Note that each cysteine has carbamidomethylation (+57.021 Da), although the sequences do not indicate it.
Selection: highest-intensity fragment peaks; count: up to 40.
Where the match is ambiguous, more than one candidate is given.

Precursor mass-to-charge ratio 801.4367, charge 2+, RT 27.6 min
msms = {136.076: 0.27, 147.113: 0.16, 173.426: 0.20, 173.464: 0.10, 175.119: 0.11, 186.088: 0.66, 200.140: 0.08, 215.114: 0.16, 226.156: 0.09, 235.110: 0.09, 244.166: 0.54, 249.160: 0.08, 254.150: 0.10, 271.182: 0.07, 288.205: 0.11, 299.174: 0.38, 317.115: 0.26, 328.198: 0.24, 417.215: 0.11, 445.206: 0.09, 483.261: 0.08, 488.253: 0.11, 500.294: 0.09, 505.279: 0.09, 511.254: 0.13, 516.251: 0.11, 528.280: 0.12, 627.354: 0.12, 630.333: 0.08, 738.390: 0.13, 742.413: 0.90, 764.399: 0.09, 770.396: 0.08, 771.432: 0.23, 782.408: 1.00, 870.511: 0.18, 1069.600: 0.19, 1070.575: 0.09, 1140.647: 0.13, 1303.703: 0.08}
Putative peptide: ANLYAAQVGSGVNIPK
Conf.: 99%
Modified residues: none; Calculated monoisotopic mass: 1600.8573 Da; Mass error: +1.0 ppm; Source protein: Peptidase S8/S53 domain-containing protein (HMPREF0397_0469, D5RB84); Measured neutral mass: 1600.859 Da; Stretches of unproven order: A1-N2, A6-Q7, G9-I14
Annotation: 147.113 -> y1 +K; 244.166 -> y2 +P; 771.432 -> y8; 870.511 -> y9 +V; 1069.600 -> y11 +AQ; 1140.647 -> y12 +A; 1303.703 -> y13 +Y; 186.088 -> b2 +AN; 299.174 -> b3 +L; 226.156 -> y2-H2O; 445.206 -> b4-NH3; 516.251 -> b5-NH3; 136.076 -> immonium Y

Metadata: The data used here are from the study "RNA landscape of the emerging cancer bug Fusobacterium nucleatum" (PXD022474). Source species: Fusobacterium nucleatum subsp. nucleatum ATCC 23726. Proteolysis was carried out with trypsin. Fragmentation: HCD; instrument: Orbitrap Fusion.